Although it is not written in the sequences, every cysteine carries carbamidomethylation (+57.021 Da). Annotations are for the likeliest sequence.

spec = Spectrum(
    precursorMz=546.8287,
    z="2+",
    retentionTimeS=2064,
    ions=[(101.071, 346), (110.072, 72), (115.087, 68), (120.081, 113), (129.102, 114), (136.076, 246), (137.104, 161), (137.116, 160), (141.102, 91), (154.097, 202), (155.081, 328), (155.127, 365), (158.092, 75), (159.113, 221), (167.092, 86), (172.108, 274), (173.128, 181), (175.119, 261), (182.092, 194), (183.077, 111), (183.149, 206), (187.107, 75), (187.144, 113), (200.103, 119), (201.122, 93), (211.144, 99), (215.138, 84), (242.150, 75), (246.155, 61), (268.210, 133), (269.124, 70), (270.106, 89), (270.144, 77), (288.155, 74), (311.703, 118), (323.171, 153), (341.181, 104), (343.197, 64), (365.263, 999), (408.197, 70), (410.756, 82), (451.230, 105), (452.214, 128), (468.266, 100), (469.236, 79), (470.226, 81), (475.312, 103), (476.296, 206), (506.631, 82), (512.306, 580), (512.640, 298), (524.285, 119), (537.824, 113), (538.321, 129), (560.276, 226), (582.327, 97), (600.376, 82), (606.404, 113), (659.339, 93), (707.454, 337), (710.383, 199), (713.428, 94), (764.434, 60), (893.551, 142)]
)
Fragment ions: 101.071 a1, 137.116 y1-H2O, 155.127 y1, 159.113 internal-SV-CO, 172.108 a2, 173.128 internal-VT-CO, 182.092 b2-H2O, 183.077 b2-NH3, 183.149 internal-PL-CO, 187.107 internal-SV, 187.144 internal-TL-CO, 200.103 b2, 201.122 internal-VT, 211.144 internal-PL, 215.138 internal-TL, 242.150 internal-LQ, 268.210 y2, 269.124 b3-H2O, 270.106 b3-NH3, 270.144 internal-SVT-H2O, 288.155 internal-SVT, 343.197 internal-TLQ, 365.263 y3, 469.236 b5-H2O, 470.226 b5-NH3, 475.312 y4-H2O, 476.296 y4-NH3, 537.824 p-H2O^2+, 538.321 p-H2O^2+ 13C, 582.327 b6-H2O, 606.404 y5, 707.454 y6, 710.383 b7-H2O, 893.551 y8
Interpretation: QASVTLQPLK[Label:13C(6)15N(2)] [99%]
Modified residues: a heavy SILAC label on K10 | Monoisotopic mass: 1091.6430 Da | Mass error: -0.1 ppm | Matched intensity: 57% | Measured neutral mass: 1091.643 Da

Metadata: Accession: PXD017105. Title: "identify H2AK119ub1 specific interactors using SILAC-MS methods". Sample organism: Homo sapiens. For digestion, trypsin was used. Recorded with HCD fragmentation (instrument: Q Exactive).